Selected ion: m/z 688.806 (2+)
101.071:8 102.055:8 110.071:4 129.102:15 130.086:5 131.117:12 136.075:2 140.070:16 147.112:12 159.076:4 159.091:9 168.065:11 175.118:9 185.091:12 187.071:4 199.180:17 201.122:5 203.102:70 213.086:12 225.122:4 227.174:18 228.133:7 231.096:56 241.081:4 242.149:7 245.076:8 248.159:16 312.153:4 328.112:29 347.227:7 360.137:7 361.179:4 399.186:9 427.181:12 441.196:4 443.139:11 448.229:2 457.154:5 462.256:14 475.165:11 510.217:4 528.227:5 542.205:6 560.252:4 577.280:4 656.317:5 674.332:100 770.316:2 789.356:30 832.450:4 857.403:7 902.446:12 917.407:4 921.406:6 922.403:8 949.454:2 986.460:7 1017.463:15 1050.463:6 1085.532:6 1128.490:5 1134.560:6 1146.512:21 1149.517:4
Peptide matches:
- TEEDIDPDDVTK	99%
Modified residues: none; Elemental formula: C56H89N13O27; Bond coverage: 10 of 11; Protein match: DBNL (MEDL_67704, A0A8S3VMV7); Protein's organism: Mytilus edulis; Precursor neutral mass: 1375.597 Da
Peak assignments:
102.055,imm E
129.102,y1-18
130.086,y1-17
147.112,y1
201.122,int(VT)
203.102,a2
213.086,b2-18
231.096,b2
245.076,int(ED)
248.159,y2
328.112,int(DPD)
347.227,y3
360.137,b3
427.181,int(PDDV)
441.196,int(DIDP)
443.139,int(DPDD)
457.154,b4-18
462.256,y4
475.165,b4
528.227,int(PDDVT)
560.252,y5-17
577.280,y5
656.317,y6-18
674.332,y6
789.356,y7
902.446,y8
1017.463,y9
1128.490,y10-18
1146.512,y10

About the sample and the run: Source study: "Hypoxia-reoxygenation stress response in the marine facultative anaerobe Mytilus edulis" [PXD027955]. Species of origin: Mytilus edulis. Peptides were produced with trypsin as the protease. The mass spectrometer used for acquisition was Q Exactive.